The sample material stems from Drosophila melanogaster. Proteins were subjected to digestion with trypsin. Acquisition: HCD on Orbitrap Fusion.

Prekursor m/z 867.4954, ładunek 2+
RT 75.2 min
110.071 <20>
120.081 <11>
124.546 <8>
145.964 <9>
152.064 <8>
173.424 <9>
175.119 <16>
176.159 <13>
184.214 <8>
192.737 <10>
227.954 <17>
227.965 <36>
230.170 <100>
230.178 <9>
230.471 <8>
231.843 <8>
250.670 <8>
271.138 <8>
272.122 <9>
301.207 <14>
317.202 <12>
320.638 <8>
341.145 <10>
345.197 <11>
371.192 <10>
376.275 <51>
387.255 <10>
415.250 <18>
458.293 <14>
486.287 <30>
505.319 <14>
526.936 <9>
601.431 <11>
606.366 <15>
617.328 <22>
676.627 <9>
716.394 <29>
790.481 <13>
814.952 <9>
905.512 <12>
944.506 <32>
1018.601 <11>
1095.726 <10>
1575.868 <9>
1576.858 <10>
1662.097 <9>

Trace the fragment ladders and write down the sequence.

At charge 2+, a precursor m/z of 867.4954 gives a neutral mass of 1732.976 Da.

With water plus a proton (19.018) as the starting point, the y ladder from the C-terminus reads:
y1 376.275: +357.257 = K(+229.16)
y2 505.319: +129.044 = E
y3 606.366: +101.047 = T
y5 790.481: +184.115 = a gap that could be A + L/I
y6 905.512: +115.031 = D
y7 1018.601: +113.089 = L/I
Delta mass, final y ion to intact peptide (MH+): 715.38 = unidentified residues

b ladder from the N-terminus, baseline proton = 1.007:
b1 301.207: +300.200 = A with the terminal +229.16
b2 415.250: +114.043 = N
b3 486.287: +71.037 = A
b4 617.328: +131.041 = M
b5 716.394: +99.066 = V
b7 944.506: +228.112 = a gap that could be D + L/I, or E + V, or M + P

From these steps alone: [+229.1629]-ANAMVLD[184.115 Da]TEK[+229.1629]. Any L could be I.

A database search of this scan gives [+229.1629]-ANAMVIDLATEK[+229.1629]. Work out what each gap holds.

Gap 184.115 -> LA (184.121)
Its calculated mass is 1732.980 Da, and the precursor gives 1732.976.

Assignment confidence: very strong
Annotation:
ion	m/z
intact tag	230.170
b1	301.207
y1	376.275
a2	387.255
b2	415.250
a3	458.293
b3	486.287
y2	505.319
y3	606.366
b4	617.328
b5	716.394
y5	790.481
y6	905.512
b7	944.506
y7	1018.601